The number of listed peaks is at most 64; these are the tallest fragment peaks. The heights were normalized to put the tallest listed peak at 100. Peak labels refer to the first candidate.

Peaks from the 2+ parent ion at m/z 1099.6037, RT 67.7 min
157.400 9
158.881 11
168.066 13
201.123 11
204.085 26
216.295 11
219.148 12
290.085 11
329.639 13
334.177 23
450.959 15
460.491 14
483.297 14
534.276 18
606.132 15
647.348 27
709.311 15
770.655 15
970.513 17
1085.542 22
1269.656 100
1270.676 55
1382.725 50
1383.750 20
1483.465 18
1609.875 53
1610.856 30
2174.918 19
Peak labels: y5 = 534.28, y6 +L = 647.35, y9 +SHV = 970.51, y10 +D = 1085.54, y12 +AI = 1269.66, y13 +I = 1382.73, y15 +NL = 1609.88, b3 +VFS = 334.18, a2 = 219.15, internal SL = 201.12
Peptide candidates:
- VFSLAANLIAIDSHVLC[Carbamidomethyl]GAVK - probable
Mods: carbamidomethylation on C17; Formula: C99H164N26O28S; Error: -0.0 ppm; Bonds covered: 8 of 20; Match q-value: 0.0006; From protein: Complement C3 (C3, P01027); Precursor neutral mass: 2197.193 Da; Stretches of unproven order: V1-S3, L4-A6, N7-L8, A10-I11, S13-V15, C17-K21

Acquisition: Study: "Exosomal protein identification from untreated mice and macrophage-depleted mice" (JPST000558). Biological source: Mus musculus. The sample: material: plasma-derived exosomes; treatment: untreated. Proteins were subjected to digestion with trypsin. Instrument for these spectra: Q Exactive.